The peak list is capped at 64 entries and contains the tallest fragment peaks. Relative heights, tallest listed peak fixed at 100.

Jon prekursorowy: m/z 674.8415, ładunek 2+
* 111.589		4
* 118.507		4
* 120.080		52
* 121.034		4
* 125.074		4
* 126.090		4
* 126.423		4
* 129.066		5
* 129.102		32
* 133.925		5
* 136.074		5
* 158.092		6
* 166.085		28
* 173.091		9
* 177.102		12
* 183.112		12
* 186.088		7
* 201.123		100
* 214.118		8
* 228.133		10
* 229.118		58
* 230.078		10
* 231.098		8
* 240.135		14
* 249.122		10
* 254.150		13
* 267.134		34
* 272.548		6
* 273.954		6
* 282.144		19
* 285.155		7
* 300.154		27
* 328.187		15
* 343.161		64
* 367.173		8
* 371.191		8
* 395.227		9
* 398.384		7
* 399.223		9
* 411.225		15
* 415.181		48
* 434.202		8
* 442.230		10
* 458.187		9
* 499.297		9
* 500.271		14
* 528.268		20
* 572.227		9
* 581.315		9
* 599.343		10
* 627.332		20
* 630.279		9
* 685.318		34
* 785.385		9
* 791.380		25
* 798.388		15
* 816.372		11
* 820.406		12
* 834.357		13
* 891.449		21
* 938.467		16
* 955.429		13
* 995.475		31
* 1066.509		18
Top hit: INDINDLVNATF
Probability correct: 99%
Other contenders: none close
Error: +1.0 ppm
Bond coverage: 6 of 11
From protein: HTH-type transcriptional regulator SarR (sarR, Q7A2M3)
Residues: 4-15
Organism: Staphylococcus aureus
Specificity: one end was not made by the enzyme
Residues the ladder does not order: I1-N2, I4-D6, V8-A10
Annotated peaks:
166.085 → y1
267.134 → y2
228.133 → b2
343.161 → b3
685.318 → b6
798.388 → b7
249.122 → y2-H2O
434.202 → y4-H2O
285.155 → int. VNA
328.187 → int. DLV
442.230 → int. NDLV
458.187 → int. DIND
120.080 → F immonium

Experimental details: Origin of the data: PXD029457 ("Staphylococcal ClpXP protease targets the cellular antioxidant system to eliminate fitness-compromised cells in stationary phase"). The sample is from Staphylococcus aureus. Cleaved with trypsin. Instrument: Orbitrap Fusion Lumos.